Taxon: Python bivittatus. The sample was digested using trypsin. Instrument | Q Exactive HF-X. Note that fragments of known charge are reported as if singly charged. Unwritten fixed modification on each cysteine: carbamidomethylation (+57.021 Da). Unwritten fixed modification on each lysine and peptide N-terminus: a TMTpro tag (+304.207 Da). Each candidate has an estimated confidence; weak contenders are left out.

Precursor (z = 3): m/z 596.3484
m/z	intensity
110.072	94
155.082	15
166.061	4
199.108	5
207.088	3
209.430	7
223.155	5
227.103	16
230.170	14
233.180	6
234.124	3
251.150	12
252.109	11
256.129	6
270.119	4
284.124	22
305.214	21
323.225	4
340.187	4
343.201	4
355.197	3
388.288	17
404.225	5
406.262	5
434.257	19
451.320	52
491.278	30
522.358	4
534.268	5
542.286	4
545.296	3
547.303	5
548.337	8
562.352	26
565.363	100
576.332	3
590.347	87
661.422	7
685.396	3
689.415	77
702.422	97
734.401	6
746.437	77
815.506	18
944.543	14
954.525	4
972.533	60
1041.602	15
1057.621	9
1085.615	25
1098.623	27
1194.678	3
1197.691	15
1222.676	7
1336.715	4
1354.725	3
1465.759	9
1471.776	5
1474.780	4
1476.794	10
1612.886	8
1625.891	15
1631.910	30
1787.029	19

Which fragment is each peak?
y1 +K (451.320), y2 +N (565.363), y3 +H (702.422), y4 +L (815.506), y5 +E (944.543), y6 +P (1041.602), y7 +G (1098.623), y8 +V (1197.691), b1 +E (434.257), b2 +G (491.278), b3 +V (590.347), b4 +V (689.415), b5 +G (746.437), b7 +PE (972.533), b8 +L (1085.615), b9 +H (1222.676), b10 +N (1336.715), y2-NH3 (548.337), y3-NH3 (685.396), y3-NH3^2 (343.201), b7-H2O (954.525), a1 (406.262), a3 (562.352), a4 (661.422), a8 (1057.621), a9 (1194.678), prec (1787.029), internal GP (155.082), internal PE-CO (199.108), internal LH-CO (223.155), internal PE (227.103), internal LH (251.150), internal HN (252.109), internal GPE (284.124), internal PEL (340.187), H immonium (110.072), cleaved tag (305.214)

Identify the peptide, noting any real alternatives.
EGVVGPELHNK, 0.99

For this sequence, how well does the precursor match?
theoretical_mz=596.3484; error=0.0 ppm.

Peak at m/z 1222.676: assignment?
Assignment for m/z 1222.676: b9, i.e. the first 9 residues (EGVVGPELH), charge 1+.

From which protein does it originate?
Plectin isoform X1 (LOC103048428, A0A9F3QTW4), residues 2766 to 2776.